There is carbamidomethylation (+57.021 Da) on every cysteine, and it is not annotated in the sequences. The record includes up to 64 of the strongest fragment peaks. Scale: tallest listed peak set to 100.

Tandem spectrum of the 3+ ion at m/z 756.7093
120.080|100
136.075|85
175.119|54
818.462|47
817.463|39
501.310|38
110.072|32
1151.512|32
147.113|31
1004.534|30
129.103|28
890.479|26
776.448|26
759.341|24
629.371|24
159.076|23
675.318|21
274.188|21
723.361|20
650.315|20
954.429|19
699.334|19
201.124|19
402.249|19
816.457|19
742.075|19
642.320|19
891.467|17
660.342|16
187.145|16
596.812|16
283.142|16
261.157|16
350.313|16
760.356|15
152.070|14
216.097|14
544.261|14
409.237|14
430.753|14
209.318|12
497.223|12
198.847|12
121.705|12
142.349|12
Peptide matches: {"ERLMNDFSSALNNFQVVQR": "99%"}
Formula: C97H154N30O31S | Precursor mass error: -2.5 ppm | Explained intensity: 35% | Backbone bonds with an ion: 10 of 18 | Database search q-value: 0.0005 | Protein: Syntaxin-12 (Stx12, Q9ER00) | Location: 104-122 | Species: Mus musculus | Measured neutral mass: 2267.106 Da | Order not fixed by the main ion series: E1-D6, F7-S8, S9-A10, V17-Q18
Peak labels:
120.080|100 imm(F)
136.075|85 unassigned
175.119|54 y1
818.462|47 unassigned
817.463|39 unassigned
501.310|38 y4
110.072|32 unassigned
1151.512|32 b10
147.113|31 unassigned
1004.534|30 y8
129.103|28 unassigned
890.479|26 y7
776.448|26 y6
759.341|24 b6
629.371|24 y5
159.076|23 unassigned
675.318|21 unassigned
274.188|21 unassigned
723.361|20 unassigned
650.315|20 unassigned
954.429|19 unassigned
699.334|19 unassigned
201.124|19 unassigned
402.249|19 y3
816.457|19 unassigned
742.075|19 unassigned
642.320|19 unassigned
891.467|17 unassigned
660.342|16 unassigned
187.145|16 unassigned
596.812|16 unassigned
283.142|16 unassigned
261.157|16 unassigned
350.313|16 unassigned
760.356|15 unassigned
152.070|14 unassigned
216.097|14 unassigned
544.261|14 unassigned
409.237|14 unassigned
430.753|14 unassigned
209.318|12 unassigned
497.223|12 b8++
198.847|12 unassigned
121.705|12 unassigned
142.349|12 unassigned

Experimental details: Species listed for the study: Homo sapiens and Mus musculus. Experimental condition: strain: C57BL/6; material: cerebellum; genotype: wild type; extract: whole tissue lysate (8 M urea); method: Orbitrap Exploris 480. For digestion, trypsin was used. Fragmentation mode: HCD.